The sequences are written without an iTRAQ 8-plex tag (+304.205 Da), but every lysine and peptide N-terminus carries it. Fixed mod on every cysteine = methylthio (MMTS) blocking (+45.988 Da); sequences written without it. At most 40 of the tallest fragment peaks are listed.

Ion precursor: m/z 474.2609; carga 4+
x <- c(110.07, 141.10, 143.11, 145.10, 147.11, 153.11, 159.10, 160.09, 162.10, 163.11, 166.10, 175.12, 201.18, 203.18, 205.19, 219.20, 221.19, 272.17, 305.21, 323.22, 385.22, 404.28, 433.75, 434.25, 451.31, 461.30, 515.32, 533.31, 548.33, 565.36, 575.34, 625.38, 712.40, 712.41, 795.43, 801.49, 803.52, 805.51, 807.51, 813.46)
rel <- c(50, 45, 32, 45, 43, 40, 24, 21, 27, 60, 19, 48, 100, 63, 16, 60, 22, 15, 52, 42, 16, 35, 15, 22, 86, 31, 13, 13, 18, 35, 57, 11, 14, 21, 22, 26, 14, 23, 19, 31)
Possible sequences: {"VGNHTAEGTGTNK": "99%"}
Elemental formula: C65[13C]14H132N24[15N]2O27
Error: -1.1 ppm
Species: Homo sapiens
Stretches of unproven order: A6-T11
Fragment assignments: 110.07 H immonium | 305.21 cleaved tag | 404.28 b1 | 433.75 b6-H2O²⁺ | 451.31 y1 | 461.30 b2 | 548.33 y2-NH3 | 565.36 y2 | 575.34 b3 | 712.40 b4 | 795.43 b5-H2O | 813.46 b5

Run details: Species sampled: Homo sapiens. Recorded for this sample: strain: Calu-3; material: cells. The sample was digested using trypsin. Spectra were acquired on TripleTOF 5600.